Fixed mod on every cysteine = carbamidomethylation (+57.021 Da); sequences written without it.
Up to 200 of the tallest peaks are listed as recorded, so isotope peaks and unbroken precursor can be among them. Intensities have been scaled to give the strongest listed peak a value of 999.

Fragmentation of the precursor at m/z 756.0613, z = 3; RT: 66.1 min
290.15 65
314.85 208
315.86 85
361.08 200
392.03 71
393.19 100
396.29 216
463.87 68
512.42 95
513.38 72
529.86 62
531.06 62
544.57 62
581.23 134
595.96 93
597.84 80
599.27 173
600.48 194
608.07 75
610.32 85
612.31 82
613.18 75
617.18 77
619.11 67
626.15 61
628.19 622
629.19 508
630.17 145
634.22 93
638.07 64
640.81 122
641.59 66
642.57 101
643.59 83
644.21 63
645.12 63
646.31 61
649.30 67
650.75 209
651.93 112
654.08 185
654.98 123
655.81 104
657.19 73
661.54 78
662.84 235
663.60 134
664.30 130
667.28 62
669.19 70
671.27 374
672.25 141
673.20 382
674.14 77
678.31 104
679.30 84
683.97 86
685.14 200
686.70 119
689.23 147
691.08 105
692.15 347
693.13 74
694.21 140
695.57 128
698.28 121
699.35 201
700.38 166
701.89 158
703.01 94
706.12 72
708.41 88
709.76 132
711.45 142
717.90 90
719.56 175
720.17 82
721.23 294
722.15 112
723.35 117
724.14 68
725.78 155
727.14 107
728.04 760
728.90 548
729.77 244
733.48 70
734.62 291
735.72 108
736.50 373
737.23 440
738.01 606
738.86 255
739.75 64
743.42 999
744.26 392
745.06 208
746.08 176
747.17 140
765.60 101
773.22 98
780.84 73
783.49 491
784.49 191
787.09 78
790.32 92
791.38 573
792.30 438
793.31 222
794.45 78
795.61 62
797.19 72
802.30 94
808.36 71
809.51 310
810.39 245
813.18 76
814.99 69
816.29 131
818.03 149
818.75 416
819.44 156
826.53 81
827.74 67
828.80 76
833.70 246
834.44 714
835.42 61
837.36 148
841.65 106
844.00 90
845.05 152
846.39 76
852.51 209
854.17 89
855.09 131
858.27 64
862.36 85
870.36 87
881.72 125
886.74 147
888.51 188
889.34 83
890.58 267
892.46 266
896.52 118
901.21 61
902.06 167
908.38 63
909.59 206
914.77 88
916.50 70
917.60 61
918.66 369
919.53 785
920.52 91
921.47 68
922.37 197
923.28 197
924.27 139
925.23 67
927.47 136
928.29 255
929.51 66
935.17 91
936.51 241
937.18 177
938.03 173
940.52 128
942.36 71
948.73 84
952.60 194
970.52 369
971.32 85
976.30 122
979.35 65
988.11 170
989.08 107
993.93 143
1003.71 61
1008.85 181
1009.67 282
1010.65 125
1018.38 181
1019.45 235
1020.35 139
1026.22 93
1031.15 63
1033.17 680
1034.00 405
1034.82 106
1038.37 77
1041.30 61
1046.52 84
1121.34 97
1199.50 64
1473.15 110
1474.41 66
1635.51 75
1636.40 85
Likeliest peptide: TVDLGLTGDLGVVHPSLGDSANK as its M+1 isotope
Confidence in the match: uncertain
Neutral mass: 2265.162 Da (M+1 peak)
Ion assignments:
599.27: b6
640.81: y13(2+)
738.01: b15(2+)
783.49: y16(2+)
791.38: y8
888.51: y9
889.34: y9+i
890.58: y18(2+)
1033.17: y21(2+)

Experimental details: Digestion was done with trypsin. The data were collected using CID fragmentation. Expect fragment mass errors of up to 0.5 m/z.